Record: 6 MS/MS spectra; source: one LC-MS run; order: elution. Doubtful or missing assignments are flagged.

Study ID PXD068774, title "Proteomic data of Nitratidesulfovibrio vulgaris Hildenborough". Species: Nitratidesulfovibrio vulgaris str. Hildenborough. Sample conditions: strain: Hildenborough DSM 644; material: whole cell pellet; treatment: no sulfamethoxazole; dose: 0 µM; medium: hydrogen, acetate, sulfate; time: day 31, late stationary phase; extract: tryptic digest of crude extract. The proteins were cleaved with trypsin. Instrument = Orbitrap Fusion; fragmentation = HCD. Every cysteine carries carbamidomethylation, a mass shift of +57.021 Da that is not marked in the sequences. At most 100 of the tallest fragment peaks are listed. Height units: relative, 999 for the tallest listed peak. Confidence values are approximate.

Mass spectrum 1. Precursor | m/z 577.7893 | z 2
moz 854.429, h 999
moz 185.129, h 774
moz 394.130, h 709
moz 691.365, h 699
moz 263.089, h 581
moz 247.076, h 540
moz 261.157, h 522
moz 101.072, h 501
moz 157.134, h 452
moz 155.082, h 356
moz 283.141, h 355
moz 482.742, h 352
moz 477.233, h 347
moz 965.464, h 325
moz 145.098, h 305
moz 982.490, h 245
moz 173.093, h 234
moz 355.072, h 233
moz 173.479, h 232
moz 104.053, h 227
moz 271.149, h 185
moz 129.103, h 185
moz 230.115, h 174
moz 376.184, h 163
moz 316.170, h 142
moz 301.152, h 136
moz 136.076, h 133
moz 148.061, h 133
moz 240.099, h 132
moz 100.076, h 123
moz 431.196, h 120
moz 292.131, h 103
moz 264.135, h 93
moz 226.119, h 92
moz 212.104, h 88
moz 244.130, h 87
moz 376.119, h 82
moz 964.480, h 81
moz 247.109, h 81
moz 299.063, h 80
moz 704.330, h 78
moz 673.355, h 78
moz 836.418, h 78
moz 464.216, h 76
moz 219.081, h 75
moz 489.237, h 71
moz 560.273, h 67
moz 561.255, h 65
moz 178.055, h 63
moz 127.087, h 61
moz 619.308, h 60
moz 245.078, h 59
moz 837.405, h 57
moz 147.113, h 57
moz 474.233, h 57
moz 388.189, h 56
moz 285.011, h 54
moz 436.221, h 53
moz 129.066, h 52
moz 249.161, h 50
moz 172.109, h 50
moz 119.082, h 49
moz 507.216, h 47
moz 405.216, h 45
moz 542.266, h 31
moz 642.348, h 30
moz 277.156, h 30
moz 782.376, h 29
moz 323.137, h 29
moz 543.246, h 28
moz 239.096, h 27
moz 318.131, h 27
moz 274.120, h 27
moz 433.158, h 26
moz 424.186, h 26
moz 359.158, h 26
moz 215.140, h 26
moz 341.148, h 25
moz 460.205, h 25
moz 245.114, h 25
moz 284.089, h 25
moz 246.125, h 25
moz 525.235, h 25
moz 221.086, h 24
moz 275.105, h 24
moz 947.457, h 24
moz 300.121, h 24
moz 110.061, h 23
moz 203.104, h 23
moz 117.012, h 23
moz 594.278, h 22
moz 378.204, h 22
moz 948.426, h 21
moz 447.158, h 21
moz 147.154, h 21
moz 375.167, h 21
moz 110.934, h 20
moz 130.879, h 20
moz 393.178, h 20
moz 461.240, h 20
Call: ATQYLTTDNK, 0.99
PTMs: none
Molecular formula: C49H79N13O19
Backbone bonds with an ion: 8 of 9
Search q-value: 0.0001
Neutral mass: 1153.564 Da
Order not fixed by the main ion series: L5-T6
Peak labels: {"101.072": "Imm-Q", "129.103": "y1-H2O", "136.076": "Imm-Y", "145.098": "a2", "147.113": "y1", "155.082": "b2-H2O", "173.093": "b2", "203.104": "internal-TT", "212.104": "internal-TQ-H2O", "215.140": "internal-LT", "230.115": "internal-TQ", "244.130": "y2-NH3", "249.161": "internal-YL-CO", "261.157": "y2", "264.135": "internal-QY-CO", "277.156": "internal-YL", "283.141": "b3-H2O", "292.131": "internal-QY", "300.121": "internal-TTD-H2O", "301.152": "b3", "318.131": "internal-TTD", "359.158": "y3-NH3", "375.167": "internal-TQY-H2O", "376.184": "y3", "378.204": "internal-YLT", "393.178": "internal-TQY", "405.216": "internal-QYL", "436.221": "a4", "460.205": "y4-NH3", "464.216": "b4", "477.233": "y4", "482.742": "y8-H2O++", "542.266": "y9++", "560.273": "b5-NH3", "561.255": "y5-NH3", "673.355": "y6-H2O", "691.365": "y6", "836.418": "y7-H2O", "837.405": "y7-NH3", "854.429": "y7", "964.480": "y8-H2O", "965.464": "y8-NH3", "982.490": "y8"}

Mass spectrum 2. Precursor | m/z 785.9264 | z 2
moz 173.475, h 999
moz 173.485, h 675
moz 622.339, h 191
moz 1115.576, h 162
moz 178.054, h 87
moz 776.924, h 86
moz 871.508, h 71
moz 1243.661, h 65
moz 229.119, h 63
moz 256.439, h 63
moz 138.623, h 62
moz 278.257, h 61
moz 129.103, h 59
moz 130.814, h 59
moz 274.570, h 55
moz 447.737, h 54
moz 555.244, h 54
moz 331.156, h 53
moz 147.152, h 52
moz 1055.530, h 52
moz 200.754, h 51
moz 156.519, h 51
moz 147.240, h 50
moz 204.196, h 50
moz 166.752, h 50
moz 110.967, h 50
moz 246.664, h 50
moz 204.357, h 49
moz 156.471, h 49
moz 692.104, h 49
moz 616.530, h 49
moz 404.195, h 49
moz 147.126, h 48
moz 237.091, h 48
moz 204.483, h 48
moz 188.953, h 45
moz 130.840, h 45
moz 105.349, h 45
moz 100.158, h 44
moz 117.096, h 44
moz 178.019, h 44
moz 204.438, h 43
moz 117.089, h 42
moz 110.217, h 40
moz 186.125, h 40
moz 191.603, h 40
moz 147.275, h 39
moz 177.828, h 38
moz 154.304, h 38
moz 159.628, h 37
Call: EVVKDEAGNIVELR, 0.90
PTMs: none
Molecular formula: C67H115N19O24
Backbone bonds with an ion: 5 of 13
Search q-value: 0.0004
Neutral mass: 1569.838 Da
Order not fixed by the main ion series: E1-V2, D5-E6, A7-I10, V11-R14
Peak labels: {"229.119": "b2", "622.339": "y11++", "776.924": "p-H2O++", "871.508": "y8", "1055.530": "b10", "1115.576": "y10", "1243.661": "y11"}

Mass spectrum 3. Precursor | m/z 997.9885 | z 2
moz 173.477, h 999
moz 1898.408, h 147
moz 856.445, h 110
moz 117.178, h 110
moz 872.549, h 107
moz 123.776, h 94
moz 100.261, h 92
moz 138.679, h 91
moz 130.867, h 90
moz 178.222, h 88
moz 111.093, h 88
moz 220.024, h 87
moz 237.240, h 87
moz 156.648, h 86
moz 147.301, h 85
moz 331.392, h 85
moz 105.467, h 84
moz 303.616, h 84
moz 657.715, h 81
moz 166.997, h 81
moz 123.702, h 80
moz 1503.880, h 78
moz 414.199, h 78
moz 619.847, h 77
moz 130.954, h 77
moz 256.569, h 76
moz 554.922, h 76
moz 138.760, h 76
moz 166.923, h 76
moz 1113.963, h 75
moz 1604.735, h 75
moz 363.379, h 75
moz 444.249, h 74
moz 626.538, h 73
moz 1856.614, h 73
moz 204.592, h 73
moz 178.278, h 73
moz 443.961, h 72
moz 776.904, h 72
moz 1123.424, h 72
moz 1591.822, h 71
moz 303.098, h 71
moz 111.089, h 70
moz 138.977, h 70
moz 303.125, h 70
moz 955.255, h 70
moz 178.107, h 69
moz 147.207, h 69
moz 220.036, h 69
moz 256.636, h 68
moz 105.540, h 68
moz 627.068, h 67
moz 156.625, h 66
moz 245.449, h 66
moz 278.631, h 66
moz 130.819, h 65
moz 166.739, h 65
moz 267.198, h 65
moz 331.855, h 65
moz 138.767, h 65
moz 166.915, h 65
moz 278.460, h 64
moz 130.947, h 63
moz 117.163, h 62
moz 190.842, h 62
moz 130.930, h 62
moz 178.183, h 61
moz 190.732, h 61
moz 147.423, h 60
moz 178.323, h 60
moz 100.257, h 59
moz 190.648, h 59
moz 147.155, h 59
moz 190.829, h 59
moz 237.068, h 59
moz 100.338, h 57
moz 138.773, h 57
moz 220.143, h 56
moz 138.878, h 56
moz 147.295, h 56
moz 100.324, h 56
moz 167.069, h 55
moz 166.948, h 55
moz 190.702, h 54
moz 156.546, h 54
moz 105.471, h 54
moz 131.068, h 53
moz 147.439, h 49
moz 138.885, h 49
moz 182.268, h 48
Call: (pyro)-QGDTSGEVHNDPTLSLLTK, 0.60
Neutral mass: 1993.962 Da
Peak labels: {"619.847": "y11++", "856.445": "y16++", "872.549": "y8", "1123.424": "b11"}

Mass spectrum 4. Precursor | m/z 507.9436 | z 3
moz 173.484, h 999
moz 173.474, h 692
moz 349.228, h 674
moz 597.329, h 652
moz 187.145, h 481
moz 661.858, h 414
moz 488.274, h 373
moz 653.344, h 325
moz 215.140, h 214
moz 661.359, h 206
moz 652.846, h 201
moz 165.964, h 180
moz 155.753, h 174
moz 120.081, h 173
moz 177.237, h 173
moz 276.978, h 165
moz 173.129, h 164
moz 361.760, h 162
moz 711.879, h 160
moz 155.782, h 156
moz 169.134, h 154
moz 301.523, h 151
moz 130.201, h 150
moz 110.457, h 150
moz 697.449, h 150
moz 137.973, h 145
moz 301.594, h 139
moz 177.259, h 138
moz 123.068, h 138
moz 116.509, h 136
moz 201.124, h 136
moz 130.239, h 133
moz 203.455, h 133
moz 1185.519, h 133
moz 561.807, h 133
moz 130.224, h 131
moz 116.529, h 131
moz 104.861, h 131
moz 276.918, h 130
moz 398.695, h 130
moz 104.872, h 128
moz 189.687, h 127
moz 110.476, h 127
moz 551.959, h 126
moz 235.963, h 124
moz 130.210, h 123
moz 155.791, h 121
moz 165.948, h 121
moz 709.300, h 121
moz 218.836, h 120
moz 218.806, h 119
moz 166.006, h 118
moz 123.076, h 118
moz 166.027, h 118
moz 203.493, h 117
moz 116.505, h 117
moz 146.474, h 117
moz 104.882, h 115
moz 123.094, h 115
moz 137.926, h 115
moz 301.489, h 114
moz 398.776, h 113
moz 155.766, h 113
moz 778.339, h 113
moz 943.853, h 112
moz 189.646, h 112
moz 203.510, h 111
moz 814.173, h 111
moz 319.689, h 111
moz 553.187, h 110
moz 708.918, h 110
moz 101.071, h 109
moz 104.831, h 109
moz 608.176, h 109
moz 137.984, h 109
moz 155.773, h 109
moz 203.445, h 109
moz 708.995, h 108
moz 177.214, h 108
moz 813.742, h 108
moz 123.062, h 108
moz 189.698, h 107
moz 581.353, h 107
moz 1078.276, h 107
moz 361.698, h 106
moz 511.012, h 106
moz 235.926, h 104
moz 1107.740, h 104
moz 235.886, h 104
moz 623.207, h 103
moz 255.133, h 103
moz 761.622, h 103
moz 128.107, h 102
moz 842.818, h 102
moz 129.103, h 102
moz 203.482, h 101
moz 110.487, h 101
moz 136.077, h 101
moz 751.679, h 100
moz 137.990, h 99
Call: VTQAFYDVGLRPR, 0.99
PTMs: none
Molecular formula: C69H108N20O19
Backbone bonds with an ion: 6 of 12
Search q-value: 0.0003
Neutral mass: 1520.809 Da
Order not fixed by the main ion series: Y6-D7, V8-R13
Peak labels: {"101.071": "Imm-Q", "120.081": "Imm-F", "136.077": "Imm-Y", "173.129": "a2", "201.124": "b2", "349.228": "y6++", "488.274": "y8++", "561.807": "y9++", "581.353": "y5-NH3", "597.329": "y10++", "652.846": "y11-NH3++", "661.359": "y11++", "697.449": "y6", "711.879": "y12++"}

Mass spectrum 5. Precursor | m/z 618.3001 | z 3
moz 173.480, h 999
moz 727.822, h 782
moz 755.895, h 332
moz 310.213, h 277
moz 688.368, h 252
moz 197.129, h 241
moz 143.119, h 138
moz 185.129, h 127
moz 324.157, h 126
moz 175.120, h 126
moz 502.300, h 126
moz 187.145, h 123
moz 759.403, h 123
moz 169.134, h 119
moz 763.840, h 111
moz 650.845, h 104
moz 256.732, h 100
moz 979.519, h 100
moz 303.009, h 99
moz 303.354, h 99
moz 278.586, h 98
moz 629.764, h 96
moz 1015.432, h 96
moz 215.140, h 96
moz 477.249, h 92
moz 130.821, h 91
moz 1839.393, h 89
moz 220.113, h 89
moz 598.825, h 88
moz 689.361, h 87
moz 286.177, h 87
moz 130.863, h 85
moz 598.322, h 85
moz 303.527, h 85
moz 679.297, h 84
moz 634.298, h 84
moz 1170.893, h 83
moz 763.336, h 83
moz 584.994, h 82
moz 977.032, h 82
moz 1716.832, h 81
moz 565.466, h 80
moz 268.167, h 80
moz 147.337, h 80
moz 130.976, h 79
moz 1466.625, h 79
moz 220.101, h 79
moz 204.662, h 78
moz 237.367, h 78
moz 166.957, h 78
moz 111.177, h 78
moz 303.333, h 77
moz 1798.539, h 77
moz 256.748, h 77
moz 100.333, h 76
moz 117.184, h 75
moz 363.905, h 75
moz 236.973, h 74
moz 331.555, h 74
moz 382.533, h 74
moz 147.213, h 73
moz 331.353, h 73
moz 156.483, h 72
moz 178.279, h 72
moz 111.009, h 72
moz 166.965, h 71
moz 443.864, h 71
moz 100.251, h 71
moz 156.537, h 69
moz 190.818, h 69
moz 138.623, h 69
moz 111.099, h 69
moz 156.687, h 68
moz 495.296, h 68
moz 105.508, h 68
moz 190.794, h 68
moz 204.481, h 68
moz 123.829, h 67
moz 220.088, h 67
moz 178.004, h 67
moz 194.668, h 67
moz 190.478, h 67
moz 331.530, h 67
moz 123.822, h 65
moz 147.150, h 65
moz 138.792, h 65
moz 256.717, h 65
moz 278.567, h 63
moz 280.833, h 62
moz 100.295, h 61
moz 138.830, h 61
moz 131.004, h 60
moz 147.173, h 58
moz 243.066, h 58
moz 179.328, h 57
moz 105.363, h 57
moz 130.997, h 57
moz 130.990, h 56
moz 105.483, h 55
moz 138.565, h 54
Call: ITLAPVGDAGHGGDDGSWK, 0.90
PTMs: none
Molecular formula: C80H121N23O28
Backbone bonds with an ion: 7 of 18
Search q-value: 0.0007
Neutral mass: 1851.878 Da
Order not fixed by the main ion series: I1-T2, G7-A9, G10-D15, G16-K19
Peak labels: {"187.145": "a2", "197.129": "b2-H2O", "215.140": "b2", "310.213": "b3-H2O", "477.249": "y4", "629.764": "y13++", "679.297": "y14++", "727.822": "y15++", "763.336": "y16++", "763.840": "y16++ isotope", "1015.432": "y10"}
Probable co-eluting peptide: IALEQTPPELAADIVDR (3+, m/z 617.67): y1 175.120, b2 185.129, y4 502.300, y6 688.368, y7 759.403, b9 979.519

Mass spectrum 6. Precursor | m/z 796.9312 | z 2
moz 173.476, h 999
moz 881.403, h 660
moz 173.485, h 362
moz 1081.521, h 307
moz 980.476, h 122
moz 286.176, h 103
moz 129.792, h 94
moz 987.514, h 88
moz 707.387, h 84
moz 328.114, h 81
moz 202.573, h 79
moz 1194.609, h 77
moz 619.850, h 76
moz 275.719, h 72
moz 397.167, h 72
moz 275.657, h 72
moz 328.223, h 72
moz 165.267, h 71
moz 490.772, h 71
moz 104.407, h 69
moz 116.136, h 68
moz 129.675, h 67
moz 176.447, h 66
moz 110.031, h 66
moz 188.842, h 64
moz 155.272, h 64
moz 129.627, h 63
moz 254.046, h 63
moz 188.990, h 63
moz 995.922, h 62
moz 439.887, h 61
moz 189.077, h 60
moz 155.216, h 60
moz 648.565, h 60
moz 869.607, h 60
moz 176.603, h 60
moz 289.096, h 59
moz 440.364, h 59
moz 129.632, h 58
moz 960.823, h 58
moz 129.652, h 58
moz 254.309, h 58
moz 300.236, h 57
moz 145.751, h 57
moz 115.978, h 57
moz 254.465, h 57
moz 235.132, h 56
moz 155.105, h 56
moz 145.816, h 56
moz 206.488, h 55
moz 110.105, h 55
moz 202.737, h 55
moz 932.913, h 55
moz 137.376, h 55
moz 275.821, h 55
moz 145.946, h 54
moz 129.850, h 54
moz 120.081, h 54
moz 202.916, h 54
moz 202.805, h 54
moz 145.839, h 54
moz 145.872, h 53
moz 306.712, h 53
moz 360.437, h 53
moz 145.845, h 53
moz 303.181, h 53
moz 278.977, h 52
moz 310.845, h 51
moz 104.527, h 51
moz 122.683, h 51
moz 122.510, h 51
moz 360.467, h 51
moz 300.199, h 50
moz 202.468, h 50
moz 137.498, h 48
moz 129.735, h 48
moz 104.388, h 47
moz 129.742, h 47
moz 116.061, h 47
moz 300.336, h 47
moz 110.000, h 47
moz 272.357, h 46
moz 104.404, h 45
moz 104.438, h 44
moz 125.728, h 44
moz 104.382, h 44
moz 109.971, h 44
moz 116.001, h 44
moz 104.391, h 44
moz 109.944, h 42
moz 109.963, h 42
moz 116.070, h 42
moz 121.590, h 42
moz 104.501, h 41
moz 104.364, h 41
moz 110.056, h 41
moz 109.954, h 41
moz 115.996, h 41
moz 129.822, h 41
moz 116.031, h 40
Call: LATLLTVPFMACGAK, 0.90
PTMs: only the fixed ones
Molecular formula: C72H121N17O19S2
Backbone bonds with an ion: 5 of 14
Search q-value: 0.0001
Neutral mass: 1591.848 Da
Order not fixed by the main ion series: L1-T3, P8-K15
Peak labels: {"120.081": "Imm-F", "286.176": "b3", "881.403": "y8", "980.476": "y9", "1081.521": "y10", "1194.609": "y11"}